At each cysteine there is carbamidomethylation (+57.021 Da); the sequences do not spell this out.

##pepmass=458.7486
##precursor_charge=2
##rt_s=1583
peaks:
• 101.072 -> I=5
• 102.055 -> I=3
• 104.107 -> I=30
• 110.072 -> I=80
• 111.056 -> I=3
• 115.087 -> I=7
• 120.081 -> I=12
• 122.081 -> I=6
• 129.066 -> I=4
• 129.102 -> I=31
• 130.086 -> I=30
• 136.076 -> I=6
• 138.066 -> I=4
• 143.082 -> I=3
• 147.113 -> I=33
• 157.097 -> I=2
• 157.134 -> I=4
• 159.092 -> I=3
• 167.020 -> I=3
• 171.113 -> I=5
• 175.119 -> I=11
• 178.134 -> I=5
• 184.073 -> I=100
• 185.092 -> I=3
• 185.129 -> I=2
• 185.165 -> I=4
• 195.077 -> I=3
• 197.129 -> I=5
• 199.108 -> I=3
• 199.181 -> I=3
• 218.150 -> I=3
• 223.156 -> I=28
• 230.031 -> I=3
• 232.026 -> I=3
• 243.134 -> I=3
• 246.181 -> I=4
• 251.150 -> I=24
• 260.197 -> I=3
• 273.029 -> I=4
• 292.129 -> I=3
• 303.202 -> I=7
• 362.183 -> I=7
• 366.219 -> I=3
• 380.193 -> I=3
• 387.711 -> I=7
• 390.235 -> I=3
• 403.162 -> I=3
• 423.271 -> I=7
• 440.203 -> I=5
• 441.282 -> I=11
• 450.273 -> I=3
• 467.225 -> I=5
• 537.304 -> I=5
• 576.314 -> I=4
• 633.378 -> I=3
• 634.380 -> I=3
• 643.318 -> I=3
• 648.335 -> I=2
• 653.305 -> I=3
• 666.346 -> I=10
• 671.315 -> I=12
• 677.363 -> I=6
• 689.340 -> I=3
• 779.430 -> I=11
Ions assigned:
immonium E	102.055
immonium H	110.072
immonium F	120.081
y1-H2O	129.102
y1-NH3	130.086
y1	147.113
int. GV	157.097
a2	223.156
int. LE	243.134
y2	246.181
b2	251.150
int. SFG	292.129
y3	303.202
b3-H2O	362.183
b3	380.193
y4	450.273
b4	467.225
y5	537.304
a6	643.318
y6-H2O	648.335
b6-H2O	653.305
y6	666.346
b6	671.315
y7	779.430
Proposed peptide: HLESFGVK
Conf.: 0.99
Other candidates: nothing close
Modifications: none
Formula: C42H65N11O12
Protein: Uncharacterized protein (BOX15_Mlig014741g1, A0A267E3X1)
Order not fixed by the main ion series: none

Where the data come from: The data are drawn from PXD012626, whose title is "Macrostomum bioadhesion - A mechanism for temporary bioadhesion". Source species: Macrostomum lignano. Recorded for this sample: strain: DV1. The proteins were cleaved with trypsin. Instrument: Q Exactive (fragmentation by HCD).